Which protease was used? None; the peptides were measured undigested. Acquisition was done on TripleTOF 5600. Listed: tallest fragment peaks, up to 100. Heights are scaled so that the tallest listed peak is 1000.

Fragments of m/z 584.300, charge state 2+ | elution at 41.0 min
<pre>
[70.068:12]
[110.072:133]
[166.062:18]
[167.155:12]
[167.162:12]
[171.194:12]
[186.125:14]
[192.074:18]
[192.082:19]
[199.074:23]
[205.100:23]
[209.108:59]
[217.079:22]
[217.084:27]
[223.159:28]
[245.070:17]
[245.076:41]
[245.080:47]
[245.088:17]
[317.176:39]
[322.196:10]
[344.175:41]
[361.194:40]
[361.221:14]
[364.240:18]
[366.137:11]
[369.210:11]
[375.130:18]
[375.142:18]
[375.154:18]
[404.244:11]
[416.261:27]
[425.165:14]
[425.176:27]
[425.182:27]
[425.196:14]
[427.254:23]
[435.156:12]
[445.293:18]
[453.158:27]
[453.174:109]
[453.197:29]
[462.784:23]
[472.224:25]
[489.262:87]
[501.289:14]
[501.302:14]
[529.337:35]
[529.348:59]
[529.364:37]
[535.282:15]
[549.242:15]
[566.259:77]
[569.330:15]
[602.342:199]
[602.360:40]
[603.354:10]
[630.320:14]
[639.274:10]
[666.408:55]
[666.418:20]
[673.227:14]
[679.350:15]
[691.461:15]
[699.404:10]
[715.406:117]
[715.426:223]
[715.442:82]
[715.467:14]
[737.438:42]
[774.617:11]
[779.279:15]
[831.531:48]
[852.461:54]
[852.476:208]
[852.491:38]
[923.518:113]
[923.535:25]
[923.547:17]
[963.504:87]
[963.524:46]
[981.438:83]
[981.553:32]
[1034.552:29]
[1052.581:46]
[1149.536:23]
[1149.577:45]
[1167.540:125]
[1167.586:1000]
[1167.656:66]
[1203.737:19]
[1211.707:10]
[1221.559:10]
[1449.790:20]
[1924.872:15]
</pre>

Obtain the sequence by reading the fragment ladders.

In neutral form, the 2+ precursor at m/z 584.300 has a mass of 1166.585 Da.

y-ion series, C-terminus onward, starting at 19.018 (water plus a proton):
y1 205.100: +186.082 = W
y2 361.194: +156.094 = R
y3 489.262: +128.068 = Q
y4 602.342: +113.080 = L/I
y5 715.426: +113.084 = L/I
y6 852.491: +137.065 = H
y7 923.518: +71.027 = A
From: last y ion; to: whole peptide (MH+); difference: 244.07 = a gap consistent with D + E, or M(+15.99) + P

b series, N-terminal end first, starting from the mass of a proton (1.007):
b2 245.076: +244.069 = a gap consistent with D + E, or M(+15.99) + P
b4 453.174: +208.098 = a gap consistent with A + H
b5 566.259: +113.085 = L/I
b6 679.350: +113.091 = L/I
b8 963.504: +284.154 = a gap consistent with Q + R
Whole peptide (MH+, less water) minus the last b ion: 186.08 = W

Result: [gap 244.069]AHLLQRW, incomplete where a mass is shown. Each L may be isoleucine.

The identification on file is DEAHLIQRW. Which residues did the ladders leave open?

The gap of 244.069 is DE, calculated 244.070.
Total: 1166.583 Da calculated, 1166.585 Da from the precursor.

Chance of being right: 99%
Ion assignments:
m/z 205.100: y1 +W
m/z 361.194: y2 +R
m/z 489.262: y3 +Q
m/z 602.342: y4 +I
m/z 715.426: y5 +L
m/z 852.491: y6 +H
m/z 923.518: y7 +A
m/z 1052.581: y8 +E
m/z 245.076: b2 +DE
m/z 453.174: b4 +AH
m/z 566.259: b5 +L
m/z 679.350: b6 +I
m/z 963.504: b8 +QR
m/z 344.175: y2-NH3
m/z 472.224: y3-NH3
m/z 1034.552: y8-H2O
m/z 435.156: b4-H2O
m/z 217.084: a2
m/z 425.182: a4
m/z 110.072: imm(H)